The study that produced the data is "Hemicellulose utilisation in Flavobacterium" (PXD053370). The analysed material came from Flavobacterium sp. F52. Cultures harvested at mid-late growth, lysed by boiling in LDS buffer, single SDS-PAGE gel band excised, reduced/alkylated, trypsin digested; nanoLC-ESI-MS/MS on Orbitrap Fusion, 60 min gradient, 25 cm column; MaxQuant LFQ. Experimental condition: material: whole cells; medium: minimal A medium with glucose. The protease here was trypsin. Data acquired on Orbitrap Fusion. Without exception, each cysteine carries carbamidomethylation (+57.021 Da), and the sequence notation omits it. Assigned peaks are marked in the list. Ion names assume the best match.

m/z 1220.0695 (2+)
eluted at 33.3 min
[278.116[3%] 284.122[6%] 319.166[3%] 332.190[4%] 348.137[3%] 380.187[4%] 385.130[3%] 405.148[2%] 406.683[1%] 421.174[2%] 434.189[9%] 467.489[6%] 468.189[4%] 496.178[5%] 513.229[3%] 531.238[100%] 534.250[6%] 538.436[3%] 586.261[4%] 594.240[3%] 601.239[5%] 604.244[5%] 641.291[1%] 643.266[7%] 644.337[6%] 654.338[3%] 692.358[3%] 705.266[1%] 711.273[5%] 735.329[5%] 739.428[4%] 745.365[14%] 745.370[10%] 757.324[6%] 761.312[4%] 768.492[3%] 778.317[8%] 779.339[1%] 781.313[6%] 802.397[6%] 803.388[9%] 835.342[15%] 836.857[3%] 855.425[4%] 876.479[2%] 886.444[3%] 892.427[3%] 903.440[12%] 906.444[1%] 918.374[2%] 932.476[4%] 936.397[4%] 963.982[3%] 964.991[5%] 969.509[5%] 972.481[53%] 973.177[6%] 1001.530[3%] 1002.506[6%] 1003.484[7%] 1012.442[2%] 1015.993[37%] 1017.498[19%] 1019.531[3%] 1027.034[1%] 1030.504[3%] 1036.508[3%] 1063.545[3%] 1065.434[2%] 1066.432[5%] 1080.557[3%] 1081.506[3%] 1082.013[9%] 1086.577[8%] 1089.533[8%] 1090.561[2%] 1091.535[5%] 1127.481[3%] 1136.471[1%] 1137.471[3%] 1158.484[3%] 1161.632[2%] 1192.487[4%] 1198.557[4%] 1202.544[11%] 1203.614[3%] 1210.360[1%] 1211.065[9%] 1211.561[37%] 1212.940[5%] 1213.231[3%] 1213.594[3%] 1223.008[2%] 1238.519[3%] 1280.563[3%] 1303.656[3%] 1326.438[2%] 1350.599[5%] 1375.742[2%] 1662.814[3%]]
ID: none found